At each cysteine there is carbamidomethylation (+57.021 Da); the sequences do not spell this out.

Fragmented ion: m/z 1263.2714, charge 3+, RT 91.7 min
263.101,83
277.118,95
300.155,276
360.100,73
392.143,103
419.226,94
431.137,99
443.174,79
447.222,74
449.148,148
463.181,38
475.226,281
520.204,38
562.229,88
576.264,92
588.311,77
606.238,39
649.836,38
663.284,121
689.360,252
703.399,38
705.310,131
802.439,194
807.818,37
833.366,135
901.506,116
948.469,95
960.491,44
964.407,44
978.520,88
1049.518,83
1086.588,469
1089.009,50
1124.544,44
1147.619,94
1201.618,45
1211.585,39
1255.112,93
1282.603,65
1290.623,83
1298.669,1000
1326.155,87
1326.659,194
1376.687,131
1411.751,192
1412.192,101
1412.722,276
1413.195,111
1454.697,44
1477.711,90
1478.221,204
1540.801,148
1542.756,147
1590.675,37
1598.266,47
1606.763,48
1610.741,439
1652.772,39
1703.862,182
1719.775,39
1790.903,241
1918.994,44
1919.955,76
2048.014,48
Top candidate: ALDFEQEMATAASSSSLEKSYELPDGQVITIGNER picked at isotope +1 (high)
Mods: none
Elemental formula: C161H256N42O61S
Theoretical neutral mass: 3785.7942 Da
Explained intensity: 66%
Bond coverage: 24 of 34
Measured neutral mass: 3786.792 Da (M+1 peak)
Peak annotations: DF internal 263.101 | FE internal 277.118 | b(3) 300.155 | DFE internal 392.143 | a(4) 419.226 | b(4) 447.222 | y(4) 475.226 | DFEQ internal 520.204 | b(5) 576.264 | y(5) 588.311 | y(12) 2+ 649.836 | y(6) 689.360 | y(7) 802.439 | b(7) 833.366 | y(8) 901.506 | b(8) 964.407 | y(10) 1086.588 | y(11) 1201.618 | y(22) 2+ 1211.585 | y(23) 2+ 1255.112 | y(24) 2+ 1290.623 | y(12) 1298.669 | y(25) 2+ 1326.155 | y(25) 2+ M+1 1326.659 | y(26) 2+ 1376.687 | y(13) 1411.751 | y(27) 2+ 1412.192 | y(28) 2+ 1477.711 | y(28) 2+ M+1 1478.221 | y(14) 1540.801 | y(15) 1703.862 | y(16) 1790.903 | y(17) 1918.994 | y(18) 2048.014

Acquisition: Organism of origin: Homo sapiens. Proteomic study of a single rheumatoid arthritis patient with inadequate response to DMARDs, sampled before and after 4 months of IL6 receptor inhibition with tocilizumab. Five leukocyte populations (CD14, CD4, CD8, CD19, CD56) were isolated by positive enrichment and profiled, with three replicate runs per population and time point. How were the ions fragmented? By HCD.